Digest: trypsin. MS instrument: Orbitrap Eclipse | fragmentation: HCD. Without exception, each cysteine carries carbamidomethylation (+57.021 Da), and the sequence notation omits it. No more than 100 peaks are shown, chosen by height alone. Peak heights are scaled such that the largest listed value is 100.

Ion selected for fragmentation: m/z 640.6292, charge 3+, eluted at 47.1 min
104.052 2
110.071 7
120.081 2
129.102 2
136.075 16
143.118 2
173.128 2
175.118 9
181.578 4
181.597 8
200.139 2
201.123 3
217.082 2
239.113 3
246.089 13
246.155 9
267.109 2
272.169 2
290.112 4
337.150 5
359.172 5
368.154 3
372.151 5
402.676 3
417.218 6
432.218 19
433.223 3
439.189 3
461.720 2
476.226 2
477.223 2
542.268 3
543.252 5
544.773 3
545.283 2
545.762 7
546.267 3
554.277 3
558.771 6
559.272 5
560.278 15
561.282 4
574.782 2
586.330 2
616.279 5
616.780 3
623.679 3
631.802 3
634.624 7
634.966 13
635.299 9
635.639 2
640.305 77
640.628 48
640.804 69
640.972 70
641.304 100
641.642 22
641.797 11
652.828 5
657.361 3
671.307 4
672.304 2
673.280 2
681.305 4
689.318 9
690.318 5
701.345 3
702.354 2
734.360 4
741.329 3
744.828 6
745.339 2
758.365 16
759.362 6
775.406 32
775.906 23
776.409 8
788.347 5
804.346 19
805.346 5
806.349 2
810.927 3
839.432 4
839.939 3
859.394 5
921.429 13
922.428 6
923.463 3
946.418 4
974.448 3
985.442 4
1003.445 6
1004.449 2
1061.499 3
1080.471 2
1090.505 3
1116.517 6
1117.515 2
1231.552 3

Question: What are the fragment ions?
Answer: 175.118 is y1+ +R, 246.155 is y2+ +A, 432.218 is y4+ +GE, 560.278 is y5+ +Q, 689.318 is y6+ +E, 804.346 is y7+ +D, 402.676 is y7++, 974.448 is y9+ +GL, 788.347 is b7+, 859.394 is b8+ +A, 946.418 is b9+ +S, 1003.445 is b10+ +G, 1116.517 is b11+ +L, 558.771 is b11++, 1231.552 is b12+ +D, 616.279 is b12++, 744.828 is b14++ +EQ, 542.268 is y5-H2O+, 543.252 is y5-NH3+, 671.307 is y6-H2O+, 741.329 is y14-H2O++, 290.112 is b3-H2O+, 985.442 is b10-H2O+, 634.624 is p-H2O+++, 640.628 is p+++, 239.113 is int(TH), 267.109 is int(HE), 368.154 is int(THE), 439.189 is int(THEA), 110.071 is imm. H, 136.075 is imm. Y, 433.223 is y4+ 13C, 559.272 is b11++ 13C, 561.282 is y5+ 13C, 616.780 is b12++ 13C, 672.304 is y6-H2O+ 13C, 690.318 is y6+ 13C, 805.346 is y7+ 13C, 806.349 is y7+ 13C2, 1004.449 is b10+ 13C, 1117.515 is b11+ 13C

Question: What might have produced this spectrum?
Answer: GSYLTHEASGLDEQGEAR 0.99
Likely co-fragmented peptide: MNLYGFHGGQR/2 at m/z 640.30, with 246.089 is b2+, 359.172 is b3+, 417.218 is y4+, 554.277 is y5+, 701.345 is y6+, 758.365 is y7+, 921.429 is y8+